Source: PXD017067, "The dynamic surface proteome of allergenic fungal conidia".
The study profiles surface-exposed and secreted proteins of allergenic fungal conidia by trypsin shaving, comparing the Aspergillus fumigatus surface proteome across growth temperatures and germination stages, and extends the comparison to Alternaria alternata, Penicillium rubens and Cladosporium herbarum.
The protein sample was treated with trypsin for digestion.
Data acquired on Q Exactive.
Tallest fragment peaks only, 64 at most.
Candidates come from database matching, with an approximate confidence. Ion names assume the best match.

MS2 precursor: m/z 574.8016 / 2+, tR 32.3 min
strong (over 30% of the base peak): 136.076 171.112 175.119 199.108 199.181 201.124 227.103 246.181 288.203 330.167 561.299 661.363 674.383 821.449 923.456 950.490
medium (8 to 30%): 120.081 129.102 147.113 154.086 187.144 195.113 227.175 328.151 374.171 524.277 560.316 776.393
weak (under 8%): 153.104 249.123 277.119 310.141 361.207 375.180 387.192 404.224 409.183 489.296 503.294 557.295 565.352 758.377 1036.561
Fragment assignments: 120.08 -> immonium F, 171.11 -> a2, 175.12 -> y1, 199.11 -> b2, 227.10 -> int PE, 249.12 -> int EF-CO, 277.12 -> int EF, 288.20 -> y2, 310.14 -> b3-H2O, 328.15 -> b3, 330.17 -> int SEI, 374.17 -> int PEF, 524.28 -> y9++, 561.30 -> y5, 674.38 -> y6, 821.45 -> y7, 950.49 -> y8
Suggested sequence: TPEFIGSEIR
Confidence: 99%
Share of listed intensity explained: 54%
From protein: mitochondrial processing peptidase (AFUA_1G14200, Q4WS30)